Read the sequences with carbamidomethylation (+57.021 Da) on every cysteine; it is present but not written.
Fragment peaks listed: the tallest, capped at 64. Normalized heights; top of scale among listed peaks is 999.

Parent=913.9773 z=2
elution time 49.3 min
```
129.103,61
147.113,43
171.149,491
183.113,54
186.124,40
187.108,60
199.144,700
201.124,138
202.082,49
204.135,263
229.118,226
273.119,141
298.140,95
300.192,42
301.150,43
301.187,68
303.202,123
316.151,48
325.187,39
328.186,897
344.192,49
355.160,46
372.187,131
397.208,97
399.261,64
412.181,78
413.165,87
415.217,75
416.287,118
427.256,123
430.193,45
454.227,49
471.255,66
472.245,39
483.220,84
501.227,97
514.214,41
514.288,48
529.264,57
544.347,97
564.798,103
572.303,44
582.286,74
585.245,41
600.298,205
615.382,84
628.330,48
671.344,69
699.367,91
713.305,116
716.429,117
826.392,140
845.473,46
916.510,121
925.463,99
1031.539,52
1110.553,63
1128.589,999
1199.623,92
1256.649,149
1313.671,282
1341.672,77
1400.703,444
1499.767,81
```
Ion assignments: 129.103: y1-18; 147.113: y1; 171.149: a2; 186.124: y2-18; 187.108: y2-17; 199.144: b2; 201.124: internal-VE-28; 202.082: internal-SGG; 204.135: y2; 229.118: internal-VE; 273.119: internal-SGGA; 298.140: internal-EVS-18; 300.192: a3; 301.150: internal-TAQ; 303.202: y3; 316.151: internal-EVS; 328.186: b3; 355.160: internal-APDA; 399.261: y4-17; 413.165: internal-PDAE; 415.217: internal-VEVS; 416.287: y4; 427.256: b4; 430.193: internal-ETAQ; 514.214: internal-PDAET; 514.288: b5; 544.347: y5; 564.798: y11^2; 615.382: y6; 628.330: b7; 699.367: b8; 716.429: y7; 845.473: y8; 916.510: y9; 1031.539: y10; 1128.589: y11; 1199.623: y12; 1256.649: y13; 1313.671: y14; 1400.703: y15; 1499.767: y16
Call: VVEVSGGAPDAETAQLVGK
Confidence in the match: very strong
Modified residues: none; Elemental formula: C78H131N21O29; Intensity explained: 79%; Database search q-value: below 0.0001; From protein: 5'-nucleotidase family protein (MXAN_2470, Q1D9I3); Protein's organism: Myxococcus xanthus; Observed mass: 1825.940 Da; Residues whose order the peaks leave open: none

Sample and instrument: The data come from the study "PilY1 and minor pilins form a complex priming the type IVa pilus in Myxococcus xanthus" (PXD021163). Material from Myxococcus xanthus DK 1622 was analysed. Conditions of this sample: strain: DK1622 derivative. Protease used: trypsin. Recorded on Q Exactive.